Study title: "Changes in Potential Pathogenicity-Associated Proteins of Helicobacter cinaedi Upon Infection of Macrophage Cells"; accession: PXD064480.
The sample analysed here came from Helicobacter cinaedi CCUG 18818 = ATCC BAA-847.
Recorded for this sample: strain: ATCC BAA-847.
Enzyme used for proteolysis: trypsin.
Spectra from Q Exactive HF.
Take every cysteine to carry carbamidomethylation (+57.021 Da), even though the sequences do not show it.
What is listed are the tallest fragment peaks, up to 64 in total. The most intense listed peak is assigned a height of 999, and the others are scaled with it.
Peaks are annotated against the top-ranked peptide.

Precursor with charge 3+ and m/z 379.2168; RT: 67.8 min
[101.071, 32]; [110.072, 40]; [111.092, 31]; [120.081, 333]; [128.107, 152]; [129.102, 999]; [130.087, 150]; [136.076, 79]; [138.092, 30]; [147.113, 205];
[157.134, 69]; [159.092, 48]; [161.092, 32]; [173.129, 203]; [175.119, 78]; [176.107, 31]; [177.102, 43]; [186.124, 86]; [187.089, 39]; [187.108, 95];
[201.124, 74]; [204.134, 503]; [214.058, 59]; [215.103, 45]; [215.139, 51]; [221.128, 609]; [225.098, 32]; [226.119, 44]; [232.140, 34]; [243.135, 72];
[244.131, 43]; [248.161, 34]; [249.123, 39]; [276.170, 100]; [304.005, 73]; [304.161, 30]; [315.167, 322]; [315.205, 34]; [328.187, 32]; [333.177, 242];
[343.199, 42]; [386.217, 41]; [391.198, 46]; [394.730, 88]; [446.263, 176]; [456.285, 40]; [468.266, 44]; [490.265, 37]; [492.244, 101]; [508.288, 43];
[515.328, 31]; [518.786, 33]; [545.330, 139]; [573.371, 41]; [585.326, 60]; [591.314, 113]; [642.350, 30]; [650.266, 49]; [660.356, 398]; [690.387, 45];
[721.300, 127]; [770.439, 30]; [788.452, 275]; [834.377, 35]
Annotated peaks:
147.113 y1 +K
204.134 y2 +G
333.177 y3 +E
446.263 y4 +I
545.330 y5 +V
660.356 y6 +D
788.452 y7 +K
394.730 y7++
468.266 y8++ +F
518.786 y9++ +T
201.124 b2 +VT
591.314 b5 +FKD
690.387 b6 +V
129.102 y1-H2O
130.087 y1-NH3
186.124 y2-H2O
187.108 y2-NH3
315.167 y3-H2O
642.350 y6-H2O
770.439 y7-H2O
386.217 y7-NH3++
173.129 a2
215.103 int. DV
215.139 int. IE-CO
221.128 int. TF-CO
243.135 int. IE
244.131 int. KD
249.123 int. TF
276.170 int. FK
328.187 int. DVI
343.199 int. KDV
391.198 int. FKD
456.285 int. KDVI
490.265 int. FKDV
492.244 int. TFKD
120.081 imm(F)
Putative peptide: VTFKDVIEGK (near certain)
Modifications: none
Chemical formula: C52H86N12O16
Calculated mass: 1134.6285 Da
Precursor error: +0.1 ppm
Explained intensity: 80%
Cleavages seen: 9 of 9
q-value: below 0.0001
Taxon: Helicobacter cinaedi
Order not fixed by the main ion series: none